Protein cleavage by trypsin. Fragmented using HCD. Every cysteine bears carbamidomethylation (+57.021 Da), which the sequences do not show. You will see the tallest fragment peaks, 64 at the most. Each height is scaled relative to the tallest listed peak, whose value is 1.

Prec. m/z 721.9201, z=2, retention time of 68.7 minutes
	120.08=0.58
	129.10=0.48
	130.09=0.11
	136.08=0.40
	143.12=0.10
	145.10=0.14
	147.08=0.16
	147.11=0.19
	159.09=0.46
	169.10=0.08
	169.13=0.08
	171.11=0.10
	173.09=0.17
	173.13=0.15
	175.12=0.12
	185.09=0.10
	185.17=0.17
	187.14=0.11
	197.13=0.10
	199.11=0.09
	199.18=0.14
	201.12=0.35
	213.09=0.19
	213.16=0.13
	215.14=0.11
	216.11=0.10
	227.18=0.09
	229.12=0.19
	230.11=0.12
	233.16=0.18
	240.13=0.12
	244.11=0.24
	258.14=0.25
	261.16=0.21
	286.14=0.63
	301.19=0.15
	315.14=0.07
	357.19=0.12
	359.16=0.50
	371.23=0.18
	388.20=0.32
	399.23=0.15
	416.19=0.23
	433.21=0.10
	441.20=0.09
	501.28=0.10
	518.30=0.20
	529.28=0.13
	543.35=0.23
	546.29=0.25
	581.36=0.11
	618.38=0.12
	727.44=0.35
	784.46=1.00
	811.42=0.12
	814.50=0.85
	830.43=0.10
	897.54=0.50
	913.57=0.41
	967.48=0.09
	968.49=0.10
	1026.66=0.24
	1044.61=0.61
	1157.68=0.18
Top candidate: N[+0.9840]GIIFIGPSPSIVK
How sure: very likely
Mods: deamidation on N1
Chemical formula: C68H111N15O19
Precursor mass error: +5.3 ppm
Share of listed intensity explained: 39%
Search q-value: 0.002
From protein: Pyruvate carboxylase (PC, A0A2B4T180)
Residues: 146-159
Species: Stylophora pistillata
Fragment ions: 147.11 y1, 543.35 y5, 727.44 y7, 784.46 y8, 897.54 y9, 1044.61 y10, 286.14 b3, 399.23 b4, 546.29 b5, 129.10 y1-H2O, 130.09 y1-NH3, 258.14 a3, 371.23 a4, 518.30 a5, 120.08 Imm-F